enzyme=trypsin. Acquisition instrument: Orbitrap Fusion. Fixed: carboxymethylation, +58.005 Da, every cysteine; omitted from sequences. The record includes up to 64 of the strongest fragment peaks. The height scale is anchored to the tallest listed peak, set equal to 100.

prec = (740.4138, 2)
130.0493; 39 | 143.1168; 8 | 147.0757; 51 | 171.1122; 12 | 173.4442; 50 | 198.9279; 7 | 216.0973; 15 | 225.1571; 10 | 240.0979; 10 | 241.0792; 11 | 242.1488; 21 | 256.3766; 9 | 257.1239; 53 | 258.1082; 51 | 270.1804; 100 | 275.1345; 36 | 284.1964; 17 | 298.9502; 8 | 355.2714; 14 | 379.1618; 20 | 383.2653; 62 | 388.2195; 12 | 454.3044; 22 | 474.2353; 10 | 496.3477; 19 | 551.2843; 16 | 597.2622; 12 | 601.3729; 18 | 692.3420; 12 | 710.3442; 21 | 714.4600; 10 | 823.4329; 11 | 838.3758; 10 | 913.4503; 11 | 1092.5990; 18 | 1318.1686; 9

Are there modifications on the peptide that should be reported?
No modification to report.

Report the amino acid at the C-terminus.
Q, that is, glutamine.

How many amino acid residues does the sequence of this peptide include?
13 residues in total.

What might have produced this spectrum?
GLVLIAFSQYLQQ
Confidence: 99%

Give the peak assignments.
y1-NH3 = 130.0493 | a2 = 143.1168 | y1 = 147.0757 | b2 = 171.1122 | internal SQ = 216.0973 | internal LQ = 242.1488 | y2-H2O = 257.1239 | y2-NH3 = 258.1082 | b3 = 270.1804 | y2 = 275.1345 | a4 = 355.2714 | internal SQY = 379.1618 | b4 = 383.2653 | y3 = 388.2195 | b5 = 496.3477 | y4 = 551.2843 | b7 = 714.4600 | y7 = 913.4503 | b10 = 1092.5990

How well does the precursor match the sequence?
Theoretical m/z = 740.4139, thus error = -0.2 ppm.

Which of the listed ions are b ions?
b2, b3, b4, b5, b7 and b10.

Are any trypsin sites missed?
No site was missed.

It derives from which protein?
Albumin (ALB, P02769, Bos taurus), residues 45 to 57.